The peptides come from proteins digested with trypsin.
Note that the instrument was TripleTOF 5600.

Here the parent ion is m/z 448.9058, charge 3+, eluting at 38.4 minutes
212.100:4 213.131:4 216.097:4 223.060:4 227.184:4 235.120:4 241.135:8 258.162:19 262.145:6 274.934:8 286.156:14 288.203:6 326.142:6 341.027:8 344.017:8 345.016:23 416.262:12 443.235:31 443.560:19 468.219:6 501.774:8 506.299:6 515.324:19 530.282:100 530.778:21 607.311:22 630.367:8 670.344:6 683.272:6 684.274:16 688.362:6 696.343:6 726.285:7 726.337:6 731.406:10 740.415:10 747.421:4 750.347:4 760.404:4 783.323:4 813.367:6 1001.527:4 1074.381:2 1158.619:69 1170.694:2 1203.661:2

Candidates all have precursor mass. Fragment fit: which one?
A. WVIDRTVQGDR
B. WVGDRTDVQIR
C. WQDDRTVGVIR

B
Count the b and y ions that match: 3 for A, 9 for B and 2 for C.

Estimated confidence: 99%
Annotated peaks: y(2) +IR (288.203) | y(3) +Q (416.262) | y(4) +V (515.324) | y(5) +D (630.367) | y(6) +T (731.406) | y(8)++ +DR (501.774) | y(9)++ +G (530.282) | y(10) +V (1158.619) | b(2) +WV (286.156) | b(7)-NH3 (813.367) | a(2) (258.162) | p-NH3+++ (443.235)